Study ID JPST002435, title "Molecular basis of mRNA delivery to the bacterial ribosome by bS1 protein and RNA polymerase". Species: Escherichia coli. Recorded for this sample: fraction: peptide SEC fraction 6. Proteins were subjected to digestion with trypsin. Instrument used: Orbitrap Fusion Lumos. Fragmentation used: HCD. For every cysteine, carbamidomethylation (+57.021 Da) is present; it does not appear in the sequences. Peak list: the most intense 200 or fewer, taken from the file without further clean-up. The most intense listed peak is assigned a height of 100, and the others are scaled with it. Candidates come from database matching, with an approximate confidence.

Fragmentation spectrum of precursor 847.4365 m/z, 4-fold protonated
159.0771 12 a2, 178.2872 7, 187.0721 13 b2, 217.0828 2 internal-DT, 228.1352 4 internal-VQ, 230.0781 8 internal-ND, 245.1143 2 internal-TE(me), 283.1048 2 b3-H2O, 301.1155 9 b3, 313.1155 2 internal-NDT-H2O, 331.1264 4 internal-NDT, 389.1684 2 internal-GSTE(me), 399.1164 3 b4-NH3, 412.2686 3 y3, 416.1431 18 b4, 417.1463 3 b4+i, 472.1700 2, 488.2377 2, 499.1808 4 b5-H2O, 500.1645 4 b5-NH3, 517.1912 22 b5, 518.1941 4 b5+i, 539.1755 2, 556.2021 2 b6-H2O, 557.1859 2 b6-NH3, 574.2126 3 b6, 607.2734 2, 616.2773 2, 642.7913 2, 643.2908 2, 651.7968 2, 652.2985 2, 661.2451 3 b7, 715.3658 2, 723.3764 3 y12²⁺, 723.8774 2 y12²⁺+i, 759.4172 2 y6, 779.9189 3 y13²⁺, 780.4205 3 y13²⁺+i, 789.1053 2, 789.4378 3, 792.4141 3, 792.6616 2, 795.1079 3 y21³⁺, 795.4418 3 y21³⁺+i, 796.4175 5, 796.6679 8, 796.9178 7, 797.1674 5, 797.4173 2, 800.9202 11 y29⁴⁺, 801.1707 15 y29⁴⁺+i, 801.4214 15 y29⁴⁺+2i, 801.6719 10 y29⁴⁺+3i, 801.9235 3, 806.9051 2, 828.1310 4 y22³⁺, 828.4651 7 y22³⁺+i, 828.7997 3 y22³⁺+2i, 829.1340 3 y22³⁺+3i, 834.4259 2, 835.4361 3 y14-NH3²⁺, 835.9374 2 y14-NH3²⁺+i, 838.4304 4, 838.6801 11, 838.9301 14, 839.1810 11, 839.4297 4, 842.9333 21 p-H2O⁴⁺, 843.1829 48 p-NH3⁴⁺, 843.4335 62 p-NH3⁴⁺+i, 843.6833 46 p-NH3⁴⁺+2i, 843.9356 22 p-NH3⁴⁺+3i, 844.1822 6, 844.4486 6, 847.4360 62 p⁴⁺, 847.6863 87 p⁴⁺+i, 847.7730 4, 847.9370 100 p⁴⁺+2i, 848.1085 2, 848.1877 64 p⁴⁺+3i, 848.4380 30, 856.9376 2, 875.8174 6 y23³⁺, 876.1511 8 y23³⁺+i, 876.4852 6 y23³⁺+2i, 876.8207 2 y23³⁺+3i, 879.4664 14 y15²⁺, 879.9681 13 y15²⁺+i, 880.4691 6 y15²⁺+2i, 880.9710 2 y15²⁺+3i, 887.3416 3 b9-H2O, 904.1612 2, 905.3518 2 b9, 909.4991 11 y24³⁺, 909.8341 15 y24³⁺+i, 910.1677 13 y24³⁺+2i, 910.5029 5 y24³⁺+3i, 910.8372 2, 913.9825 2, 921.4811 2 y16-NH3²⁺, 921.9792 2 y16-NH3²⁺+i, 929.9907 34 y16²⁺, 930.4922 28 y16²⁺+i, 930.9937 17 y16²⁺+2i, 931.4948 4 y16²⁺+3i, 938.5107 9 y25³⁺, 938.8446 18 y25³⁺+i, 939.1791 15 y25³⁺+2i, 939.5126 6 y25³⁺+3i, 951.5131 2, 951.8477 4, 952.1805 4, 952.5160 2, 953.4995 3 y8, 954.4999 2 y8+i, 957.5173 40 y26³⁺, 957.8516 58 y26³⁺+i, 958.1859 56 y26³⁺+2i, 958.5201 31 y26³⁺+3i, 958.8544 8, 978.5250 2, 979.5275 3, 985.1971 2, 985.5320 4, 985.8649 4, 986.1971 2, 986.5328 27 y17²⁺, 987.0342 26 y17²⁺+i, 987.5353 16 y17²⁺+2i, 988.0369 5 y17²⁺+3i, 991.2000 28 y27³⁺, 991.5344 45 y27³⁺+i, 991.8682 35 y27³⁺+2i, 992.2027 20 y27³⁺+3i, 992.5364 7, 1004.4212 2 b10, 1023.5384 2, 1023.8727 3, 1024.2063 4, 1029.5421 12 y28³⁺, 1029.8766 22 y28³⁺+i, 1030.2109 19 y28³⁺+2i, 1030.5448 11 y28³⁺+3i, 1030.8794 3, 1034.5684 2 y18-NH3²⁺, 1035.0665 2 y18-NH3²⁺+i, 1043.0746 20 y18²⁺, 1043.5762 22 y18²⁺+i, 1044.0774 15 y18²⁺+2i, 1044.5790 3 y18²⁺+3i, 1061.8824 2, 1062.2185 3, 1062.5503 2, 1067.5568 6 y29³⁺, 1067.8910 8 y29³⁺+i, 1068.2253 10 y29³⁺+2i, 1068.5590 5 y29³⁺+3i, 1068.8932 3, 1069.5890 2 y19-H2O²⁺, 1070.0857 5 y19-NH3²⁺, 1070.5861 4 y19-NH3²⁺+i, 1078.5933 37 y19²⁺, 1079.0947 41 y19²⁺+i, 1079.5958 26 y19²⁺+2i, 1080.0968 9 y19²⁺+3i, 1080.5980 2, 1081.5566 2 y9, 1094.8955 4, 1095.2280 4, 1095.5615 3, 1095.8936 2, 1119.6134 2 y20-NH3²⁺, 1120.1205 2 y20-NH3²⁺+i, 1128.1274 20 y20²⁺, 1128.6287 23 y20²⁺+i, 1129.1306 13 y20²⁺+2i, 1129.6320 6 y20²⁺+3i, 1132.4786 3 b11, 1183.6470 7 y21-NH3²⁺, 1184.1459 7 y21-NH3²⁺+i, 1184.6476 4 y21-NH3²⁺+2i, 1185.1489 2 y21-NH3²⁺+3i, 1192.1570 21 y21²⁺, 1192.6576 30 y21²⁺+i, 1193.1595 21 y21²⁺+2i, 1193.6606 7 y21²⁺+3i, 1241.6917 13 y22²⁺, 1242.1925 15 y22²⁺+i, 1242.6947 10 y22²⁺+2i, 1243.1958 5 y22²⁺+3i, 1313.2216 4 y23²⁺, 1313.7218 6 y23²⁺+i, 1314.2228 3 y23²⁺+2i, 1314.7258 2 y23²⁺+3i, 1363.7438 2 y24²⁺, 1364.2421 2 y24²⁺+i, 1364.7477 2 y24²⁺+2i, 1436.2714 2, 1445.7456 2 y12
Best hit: DANDTGSTE(me)VQVALLTAQINHLQGHFAEHKK (90%)
Mods: methylation on E9
Formula: C146H232N44O49
Calculated mass: 3385.7015 Da
Organism: Escherichia coli
Neutral mass: 3385.717 Da
Order not fixed by the main ion series: D1-A2, A17-Q18, N20-L22, G24-H25, F26-E28, H29-K31